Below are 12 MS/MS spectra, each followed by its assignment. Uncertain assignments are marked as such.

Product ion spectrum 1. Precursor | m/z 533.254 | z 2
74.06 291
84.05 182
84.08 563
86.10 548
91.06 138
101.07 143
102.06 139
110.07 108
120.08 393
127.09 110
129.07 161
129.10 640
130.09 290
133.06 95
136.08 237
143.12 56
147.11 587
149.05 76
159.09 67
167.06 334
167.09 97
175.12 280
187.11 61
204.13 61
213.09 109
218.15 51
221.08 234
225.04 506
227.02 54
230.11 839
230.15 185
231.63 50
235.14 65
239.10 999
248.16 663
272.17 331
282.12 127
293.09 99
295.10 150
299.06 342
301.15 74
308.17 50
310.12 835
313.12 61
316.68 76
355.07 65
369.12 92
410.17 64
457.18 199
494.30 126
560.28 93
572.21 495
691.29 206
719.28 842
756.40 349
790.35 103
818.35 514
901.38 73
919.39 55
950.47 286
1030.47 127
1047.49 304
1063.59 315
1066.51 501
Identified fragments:
mz,ion
147.11,y1 +K
248.16,y2 +T
494.30,y4 +FV
756.40,y6 +FD
950.47,y7 +H[Carbamidomethyl]
310.12,b2 +DH[Carbamidomethyl]
457.18,b3 +F
572.21,b4 +D
719.28,b5 +F
818.35,b6 +V
919.39,b7 +T
129.10,y1-H2O
130.09,y1-NH3
230.15,y2-H2O
901.38,b7-H2O
282.12,a2
691.29,a5
790.35,a6
410.17,internal FDF
74.06,imm(T)
84.08,imm(K-NH3)
110.07,imm(H)
120.08,imm(F)
What it could be:
- DH[Carbamidomethyl]FDFVTK (0.60)
- D[Carbamidomethyl]HFDFVTK (0.10)
Precursor neutral mass: 1064.493 Da

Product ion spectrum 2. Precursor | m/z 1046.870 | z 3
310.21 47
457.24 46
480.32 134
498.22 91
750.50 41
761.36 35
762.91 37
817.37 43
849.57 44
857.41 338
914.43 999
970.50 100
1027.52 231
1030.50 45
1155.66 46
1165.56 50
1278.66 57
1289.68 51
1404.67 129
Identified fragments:
mz,ion
817.37,y7
914.43,y8 +P
1027.52,y9 +I
1404.67,y12 +DYV
480.32,b5
457.24,y4-NH3
310.21,internal IPV
What it could be:
- LGIPVIGVVDTNSSPEGVDYVIPGND[Carbamidomethyl]DAIR (0.20)
- LGIPVIGVVDTNSSPEGVDYVIPGNDD[Carbamidomethyl]AIR (0.20)
Precursor neutral mass: 3137.588 Da

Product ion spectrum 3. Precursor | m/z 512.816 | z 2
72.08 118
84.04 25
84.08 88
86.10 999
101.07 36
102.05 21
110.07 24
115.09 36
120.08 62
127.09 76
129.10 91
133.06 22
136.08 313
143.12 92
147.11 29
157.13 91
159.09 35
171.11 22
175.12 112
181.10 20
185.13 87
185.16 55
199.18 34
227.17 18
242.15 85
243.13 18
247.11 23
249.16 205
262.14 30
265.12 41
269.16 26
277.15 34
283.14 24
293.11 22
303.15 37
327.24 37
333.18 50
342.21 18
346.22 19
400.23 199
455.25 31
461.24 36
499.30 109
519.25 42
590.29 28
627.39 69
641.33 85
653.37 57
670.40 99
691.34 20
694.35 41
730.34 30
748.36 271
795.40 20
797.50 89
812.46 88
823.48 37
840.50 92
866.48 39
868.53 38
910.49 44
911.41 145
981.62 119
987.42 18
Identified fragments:
mz,ion
175.12,y1 +R
400.23,y3 +PQ
499.30,y4 +V
670.40,y5 +K[Carbamyl]
840.50,y7 +GI
185.13,b2 +LA
242.15,b3 +G
653.37,y5-NH3
823.48,y7-NH3
157.13,a2
143.12,internal GI-CO
171.11,internal GI
342.21,internal GIK[Carbamyl]
72.08,imm(V)
84.04,imm(Q-NH3)
86.10,imm(L/I)
101.07,imm(Q)
What it could be:
- LAGIK[Carbamyl]VPQR (0.90)
Formula: C45H81N15O12; Precursor neutral mass: 1023.617 Da; Residues the ladder does not order: L1-A2, P7-Q8

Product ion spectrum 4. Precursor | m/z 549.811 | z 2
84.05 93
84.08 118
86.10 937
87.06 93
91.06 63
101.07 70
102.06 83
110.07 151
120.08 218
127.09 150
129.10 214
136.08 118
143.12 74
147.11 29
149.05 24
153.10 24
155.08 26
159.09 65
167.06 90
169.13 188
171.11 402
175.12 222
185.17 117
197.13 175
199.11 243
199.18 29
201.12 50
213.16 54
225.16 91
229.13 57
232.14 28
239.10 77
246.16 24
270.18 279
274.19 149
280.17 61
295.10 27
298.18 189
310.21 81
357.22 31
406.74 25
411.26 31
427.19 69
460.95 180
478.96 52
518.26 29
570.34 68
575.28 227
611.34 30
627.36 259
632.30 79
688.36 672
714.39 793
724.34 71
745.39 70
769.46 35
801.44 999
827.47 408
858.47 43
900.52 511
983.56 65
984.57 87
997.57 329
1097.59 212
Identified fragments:
mz,ion
175.12,y1 +R
274.19,y2 +V
575.28,y4 +D[Carbamidomethyl]E
688.36,y5 +L
801.44,y6 +L
900.52,y7 +V
997.57,y8 +P
199.11,b2 +TP
298.18,b3 +V
411.26,b4 +L
280.17,b3-H2O
171.11,a2
270.18,a3
169.13,internal PV-CO
185.17,internal VL-CO
197.13,internal PV
213.16,internal VL
310.21,internal PVL
84.05,imm(E-H2O)
86.10,imm(L/I)
102.06,imm(E)
What it could be:
- TPVLLD[Carbamidomethyl]EVR (0.40)
- TPVLLDE[Carbamidomethyl]VR (0.35)
Precursor neutral mass: 1097.607 Da

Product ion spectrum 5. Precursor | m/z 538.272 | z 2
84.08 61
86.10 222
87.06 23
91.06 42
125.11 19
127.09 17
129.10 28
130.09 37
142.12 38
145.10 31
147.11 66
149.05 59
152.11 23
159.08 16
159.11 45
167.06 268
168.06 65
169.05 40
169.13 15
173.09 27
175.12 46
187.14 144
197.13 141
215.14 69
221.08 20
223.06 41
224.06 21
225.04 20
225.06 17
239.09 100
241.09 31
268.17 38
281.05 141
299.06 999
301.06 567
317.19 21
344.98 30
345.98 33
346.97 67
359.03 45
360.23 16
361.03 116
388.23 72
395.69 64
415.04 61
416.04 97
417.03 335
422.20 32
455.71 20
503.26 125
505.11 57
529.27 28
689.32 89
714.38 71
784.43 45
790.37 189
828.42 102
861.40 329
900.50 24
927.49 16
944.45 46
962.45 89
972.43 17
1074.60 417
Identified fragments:
mz,ion
175.12,y1 +R
317.19,y3 +AA
388.23,y4 +A
503.26,y5 +D
689.32,y6 +E[Carbamidomethyl]
790.37,y7 +T
395.69,y7(2+)
861.40,y8 +A
962.45,y9 +T
215.14,b2 +LT
422.20,y8-H2O(2+)
944.45,y9-H2O
197.13,b2-H2O
268.17,b3-H2O
187.14,a2
529.27,parent-H2O(2+)
86.10,imm(L/I)
What it could be:
- LTATE[Carbamidomethyl]DAAAR (0.75)
Precursor neutral mass: 1074.529 Da

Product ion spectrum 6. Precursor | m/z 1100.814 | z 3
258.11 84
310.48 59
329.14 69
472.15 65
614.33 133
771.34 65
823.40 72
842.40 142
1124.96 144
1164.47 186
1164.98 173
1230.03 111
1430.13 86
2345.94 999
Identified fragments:
mz,ion
614.33,y5
1124.96,y19(2+)
2345.94,y20 +P
1230.03,y21(2+) +L
1430.13,y25(2+)
258.11,b3 +DAA
329.14,b4 +A
771.34,b8
842.40,b9 +A
1164.47,y20-H2O(2+)
1164.98,y20-NH3(2+)
What it could be:
- DAAALEAEALPN[Deamidated]DESLEQDEQDDTDGERPR (0.60)
Precursor neutral mass: 3299.420 Da

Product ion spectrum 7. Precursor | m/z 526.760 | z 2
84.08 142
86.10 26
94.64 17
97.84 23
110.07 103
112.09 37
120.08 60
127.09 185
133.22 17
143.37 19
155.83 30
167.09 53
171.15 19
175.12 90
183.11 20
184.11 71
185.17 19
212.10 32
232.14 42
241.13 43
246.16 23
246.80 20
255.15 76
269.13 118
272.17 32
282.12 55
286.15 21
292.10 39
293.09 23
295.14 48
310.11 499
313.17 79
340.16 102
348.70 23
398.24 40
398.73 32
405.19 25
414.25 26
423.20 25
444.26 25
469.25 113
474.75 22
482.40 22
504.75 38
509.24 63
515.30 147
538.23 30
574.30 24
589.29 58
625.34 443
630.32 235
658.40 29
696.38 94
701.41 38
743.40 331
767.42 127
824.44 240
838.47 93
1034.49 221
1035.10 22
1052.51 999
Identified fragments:
mz,ion
175.12,y1 +R
272.17,y2 +P
444.26,y4 +TA
515.30,y5 +A
630.32,y6 +D
743.40,y7 +L
469.25,y8(2+) +H[Carbamidomethyl]
310.11,b2 +DH[Carbamidomethyl]
423.20,b3 +L
538.23,b4 +D
255.15,y2-NH3
292.10,b2-H2O
405.19,b3-H2O
282.12,a2
86.10,imm(L/I)
110.07,imm(H)
112.09,imm(R-NH3)
What it could be:
- DH[Carbamidomethyl]LDATAPR (0.70)
Precursor neutral mass: 1051.505 Da

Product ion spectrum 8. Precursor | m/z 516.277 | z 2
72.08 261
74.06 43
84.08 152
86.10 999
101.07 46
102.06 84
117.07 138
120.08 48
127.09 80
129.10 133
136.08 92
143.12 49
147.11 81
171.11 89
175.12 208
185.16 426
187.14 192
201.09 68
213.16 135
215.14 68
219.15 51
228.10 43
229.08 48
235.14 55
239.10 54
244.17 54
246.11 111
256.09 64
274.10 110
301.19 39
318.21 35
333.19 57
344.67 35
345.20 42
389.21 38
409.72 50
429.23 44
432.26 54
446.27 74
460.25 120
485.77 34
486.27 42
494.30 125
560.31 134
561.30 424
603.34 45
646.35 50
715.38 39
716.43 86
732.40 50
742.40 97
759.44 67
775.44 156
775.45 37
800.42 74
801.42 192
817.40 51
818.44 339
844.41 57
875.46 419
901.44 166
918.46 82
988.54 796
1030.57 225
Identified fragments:
mz,ion
175.12,y1 +R
389.21,y3 +VD
460.25,y4 +A
561.30,y5 +T
732.40,y6 +K[Carbamyl]
918.46,y8 +GE
171.11,b2 +IG
742.40,b7
429.23,b8(2+) +D
715.38,y6-NH3
844.41,y7-NH3
901.44,y8-NH3
143.12,a2
72.08,imm(V)
74.06,imm(T)
86.10,imm(L/I)
102.06,imm(E)
What it could be:
- IGEK[Carbamyl]TAVDR (0.80)
- [Carbamyl]-IGEKTAVDR (0.05)
Precursor neutral mass: 1030.539 Da

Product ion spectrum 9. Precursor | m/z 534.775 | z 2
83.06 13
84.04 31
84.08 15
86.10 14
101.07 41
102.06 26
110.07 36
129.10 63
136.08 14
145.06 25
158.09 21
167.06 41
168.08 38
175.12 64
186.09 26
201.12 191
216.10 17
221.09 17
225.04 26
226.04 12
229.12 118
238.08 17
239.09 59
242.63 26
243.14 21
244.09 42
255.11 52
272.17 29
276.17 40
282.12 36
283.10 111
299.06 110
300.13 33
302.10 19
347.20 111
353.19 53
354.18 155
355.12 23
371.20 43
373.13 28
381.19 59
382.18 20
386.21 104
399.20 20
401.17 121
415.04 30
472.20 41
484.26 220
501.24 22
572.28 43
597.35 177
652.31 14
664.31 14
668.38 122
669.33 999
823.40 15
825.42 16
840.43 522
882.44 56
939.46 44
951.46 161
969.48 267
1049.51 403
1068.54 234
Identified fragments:
mz,ion
175.12,y1 +R
276.17,y2 +T
347.20,y3 +A
484.26,y4 +H
242.63,y4(2+)
597.35,y5 +L
668.38,y6 +A
840.43,y7 +D[Carbamidomethyl]
969.48,y8 +E
229.12,b2 +VE
401.17,b3 +D[Carbamidomethyl]
472.20,b4 +A
158.09,y1-NH3
823.40,y7-NH3
951.46,y8-H2O
201.12,a2
1068.54,parent
216.10,internal D[Carbamidomethyl]A-CO
244.09,internal D[Carbamidomethyl]A
302.10,internal ED[Carbamidomethyl]
355.12,internal ED[Carbamidomethyl]A-H2O
373.13,internal ED[Carbamidomethyl]A
84.04,imm(E-H2O)
86.10,imm(L/I)
102.06,imm(E)
110.07,imm(H)
What it could be:
- VED[Carbamidomethyl]ALHATR (0.90)
Formula: C44H73N15O16; Precursor neutral mass: 1067.535 Da; Residues the ladder does not order: none

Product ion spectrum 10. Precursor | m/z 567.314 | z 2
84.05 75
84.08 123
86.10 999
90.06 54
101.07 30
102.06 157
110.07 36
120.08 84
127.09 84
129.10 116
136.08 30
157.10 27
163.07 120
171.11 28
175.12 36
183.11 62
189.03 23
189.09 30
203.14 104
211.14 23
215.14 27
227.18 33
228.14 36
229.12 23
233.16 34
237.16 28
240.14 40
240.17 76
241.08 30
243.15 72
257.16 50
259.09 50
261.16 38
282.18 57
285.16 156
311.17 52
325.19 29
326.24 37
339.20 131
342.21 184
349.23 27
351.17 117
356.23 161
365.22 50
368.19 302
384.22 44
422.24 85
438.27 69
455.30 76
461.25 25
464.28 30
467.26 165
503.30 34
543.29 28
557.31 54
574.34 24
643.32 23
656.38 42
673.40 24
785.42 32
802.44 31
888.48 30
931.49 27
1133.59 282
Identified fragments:
mz,ion
90.06,y1 +A
203.14,y2 +L
261.16,b2 +LF
503.30,b4 +AK[Carbamyl]
574.34,b5 +A
673.40,b6 +V
802.44,b7 +E
931.49,b8 +E
243.15,b2-H2O
557.31,b5-NH3
656.38,b6-NH3
785.42,b7-NH3
233.16,a2
342.21,internal K[Carbamyl]AV
84.05,imm(E-H2O)
86.10,imm(L/I)
102.06,imm(E)
120.08,imm(F)
What it could be:
- LFAK[Carbamyl]AVEELA (0.60)
- [Carbamyl]-LFAKAVEELA (0.10)
Precursor neutral mass: 1132.613 Da

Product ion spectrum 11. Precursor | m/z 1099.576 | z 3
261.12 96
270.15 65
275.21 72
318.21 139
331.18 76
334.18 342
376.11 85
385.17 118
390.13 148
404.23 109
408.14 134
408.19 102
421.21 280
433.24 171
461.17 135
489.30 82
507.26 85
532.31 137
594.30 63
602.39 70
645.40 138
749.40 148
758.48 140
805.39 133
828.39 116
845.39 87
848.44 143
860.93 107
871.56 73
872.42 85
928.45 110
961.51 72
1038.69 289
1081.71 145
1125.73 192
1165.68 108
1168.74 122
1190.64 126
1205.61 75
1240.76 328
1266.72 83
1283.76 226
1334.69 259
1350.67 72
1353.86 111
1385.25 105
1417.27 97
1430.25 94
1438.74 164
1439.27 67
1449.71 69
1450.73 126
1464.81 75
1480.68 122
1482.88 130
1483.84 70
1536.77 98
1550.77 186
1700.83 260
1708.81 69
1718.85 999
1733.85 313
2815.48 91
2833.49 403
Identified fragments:
mz,ion
318.21,y2 +K[Carbamyl]K
433.24,y3 +D
532.31,y4 +V
645.40,y5 +L
758.48,y6 +L
871.56,y7 +L
1081.71,y9 +PL
1168.74,y10 +S
1283.76,y11 +D
1438.74,y25(2+)
334.18,b3 +GYL
421.21,b4 +S
828.39,b7 +PYF
1700.83,b15
1266.72,y11-NH3
1430.25,y25-NH3(2+)
408.19,internal PYF
507.26,internal PYFV
749.40,internal PYFVNK
What it could be:
- GYLSPYFVNKPDTM[Oxidation]AAELDSPLLLLVDK[Carbamyl]K (0.40)
Precursor neutral mass: 3295.706 Da

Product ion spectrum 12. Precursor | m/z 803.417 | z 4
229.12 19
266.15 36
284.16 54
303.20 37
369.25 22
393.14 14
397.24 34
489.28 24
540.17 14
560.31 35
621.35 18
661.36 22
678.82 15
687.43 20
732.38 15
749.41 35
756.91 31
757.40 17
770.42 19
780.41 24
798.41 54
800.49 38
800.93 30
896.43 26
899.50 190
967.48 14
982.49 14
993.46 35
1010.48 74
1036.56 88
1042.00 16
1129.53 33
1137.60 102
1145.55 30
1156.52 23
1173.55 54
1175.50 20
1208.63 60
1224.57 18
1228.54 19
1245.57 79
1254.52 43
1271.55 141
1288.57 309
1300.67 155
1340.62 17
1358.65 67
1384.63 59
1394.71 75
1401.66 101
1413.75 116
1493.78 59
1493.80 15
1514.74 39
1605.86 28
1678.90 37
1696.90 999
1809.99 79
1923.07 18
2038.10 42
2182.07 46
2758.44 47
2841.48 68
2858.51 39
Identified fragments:
mz,ion
303.20,y3 +VGK
489.28,y4 +W
560.31,y5 +A
899.50,y8 +PEI
1036.56,y9 +H
1137.60,y10 +T
1300.67,y11 +Y
1413.75,y12 +I
756.91,y13(2+) +V
1696.90,y15 +PS
1809.99,y16 +I
1923.07,y17 +L
2038.10,y18 +D
621.35,b6
749.41,b7 +Q
896.43,b8 +M[Oxidation]
1010.48,b9 +N
1173.55,b10 +Y
1288.57,b11 +D
1401.66,b12 +L
1514.74,b13 +I
1678.90,y15-H2O
732.38,b7-NH3
993.46,b9-NH3
1156.52,b10-NH3
1224.57,b11-CH4SO
1271.55,b11-NH3
1384.63,b12-NH3
982.49,a9
1145.55,a10
229.12,internal DL
266.15,internal PSV-H2O
284.16,internal PSV
393.14,internal NYD
397.24,internal IPSV
540.17,internal M[Oxidation]NYD
661.36,internal PSVIYT
What it could be:
- IAGHK[Carbamyl]AQM[Oxidation]NYDLIPSVIYTHPEIAWVGK (0.85)
Formula: C147H224N38O41S; Precursor neutral mass: 3209.639 Da; Residues the ladder does not order: I1-A6, P14-S15, P21-I23, V26-K28

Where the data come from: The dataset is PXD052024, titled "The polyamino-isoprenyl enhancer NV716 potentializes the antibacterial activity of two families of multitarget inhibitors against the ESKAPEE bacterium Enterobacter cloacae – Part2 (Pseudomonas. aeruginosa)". Species sampled: Pseudomonas aeruginosa BWHPSA046. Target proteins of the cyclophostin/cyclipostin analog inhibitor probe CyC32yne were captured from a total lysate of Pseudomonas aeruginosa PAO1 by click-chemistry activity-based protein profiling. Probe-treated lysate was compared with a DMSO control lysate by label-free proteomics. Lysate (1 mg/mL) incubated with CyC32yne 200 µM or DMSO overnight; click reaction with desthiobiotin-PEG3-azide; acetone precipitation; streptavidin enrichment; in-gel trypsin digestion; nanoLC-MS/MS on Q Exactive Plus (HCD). Proteins were proteolysed with trypsin. Instrument | Q Exactive Plus. The peak lists were processed by MaxQuant, which moves fragments of known charge to their 1+ m/z.